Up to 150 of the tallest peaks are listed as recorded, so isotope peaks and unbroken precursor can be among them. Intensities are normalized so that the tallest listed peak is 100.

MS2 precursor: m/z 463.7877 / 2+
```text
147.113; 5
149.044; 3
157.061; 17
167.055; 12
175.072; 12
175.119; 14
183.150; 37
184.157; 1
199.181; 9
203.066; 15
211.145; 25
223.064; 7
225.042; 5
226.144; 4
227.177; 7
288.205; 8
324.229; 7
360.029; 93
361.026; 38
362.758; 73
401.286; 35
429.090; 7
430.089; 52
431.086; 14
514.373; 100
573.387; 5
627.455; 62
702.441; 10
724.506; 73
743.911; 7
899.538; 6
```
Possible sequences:
* SDPLLLIR: 99%
Modified residues: none
Elemental formula: C42H75N11O12
Calculated mass: 925.5597 Da
Error: +1.3 ppm
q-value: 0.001
Interpreted peaks: {"175.119": "y1", "288.205": "y2", "401.286": "y3", "514.373": "y4", "627.455": "y5", "724.506": "y6", "362.758": "y6^2+", "203.066": "b2", "175.072": "a2", "183.150": "int(PL-CO)", "199.181": "int(LL-CO)", "211.145": "int(PL)", "227.177": "int(LL)", "324.229": "int(PLL)"}

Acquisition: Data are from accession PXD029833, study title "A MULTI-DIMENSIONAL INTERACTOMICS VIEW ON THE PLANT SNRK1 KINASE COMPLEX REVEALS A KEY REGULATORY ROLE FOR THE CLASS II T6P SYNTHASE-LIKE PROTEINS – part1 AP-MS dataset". Organism of origin: Arabidopsis thaliana. Protein cleavage by trypsin.